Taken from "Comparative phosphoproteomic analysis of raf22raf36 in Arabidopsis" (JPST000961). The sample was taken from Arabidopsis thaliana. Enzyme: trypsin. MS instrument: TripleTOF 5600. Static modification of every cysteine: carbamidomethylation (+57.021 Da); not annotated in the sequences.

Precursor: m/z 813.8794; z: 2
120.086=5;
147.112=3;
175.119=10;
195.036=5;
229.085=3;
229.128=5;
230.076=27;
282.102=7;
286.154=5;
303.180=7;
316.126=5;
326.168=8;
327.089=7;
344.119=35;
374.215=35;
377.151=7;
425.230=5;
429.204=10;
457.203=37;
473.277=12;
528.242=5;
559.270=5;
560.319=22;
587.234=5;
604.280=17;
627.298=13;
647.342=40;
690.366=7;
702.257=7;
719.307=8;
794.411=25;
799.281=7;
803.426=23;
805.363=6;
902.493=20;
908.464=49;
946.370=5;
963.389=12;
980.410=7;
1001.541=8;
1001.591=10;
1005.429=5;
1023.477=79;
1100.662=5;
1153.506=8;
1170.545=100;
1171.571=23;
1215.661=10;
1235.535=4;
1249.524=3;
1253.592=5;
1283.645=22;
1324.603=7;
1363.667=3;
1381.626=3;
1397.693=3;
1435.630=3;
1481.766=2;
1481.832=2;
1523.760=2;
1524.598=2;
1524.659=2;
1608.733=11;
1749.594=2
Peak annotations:
mz,ion
175.119,y1 +R
303.180,y2 +Q
374.215,y3 +A
473.277,y4 +V
560.319,y5 +S
647.342,y6 +S
794.411,y7 +F
908.464,y8 +N
1023.477,y9 +D
1170.545,y10 +F
1283.645,y11 +L
1397.693,y12 +N
230.076,b2 +ND
344.119,b3 +N
457.203,b4 +L
604.280,b5 +F
719.307,b6 +D
980.410,b8 +NF
1324.603,b12
286.154,y2-NH3
1153.506,y10-NH3
327.089,b3-NH3
587.234,b5-NH3
963.389,b8-NH3
1235.535,b11-H2O
1435.630,b13-NH3
316.126,a3
805.363,prec-NH3++
Ranked matches: {"NDNLFDNFSSVAQR": "99%"}
Mods: none
Chemical formula: C69H103N21O25
Calculated monoisotopic mass: 1625.7434 Da
Precursor mass error: +0.5 ppm
Bonds covered: 12 of 13
Order taken from the database: N1-D2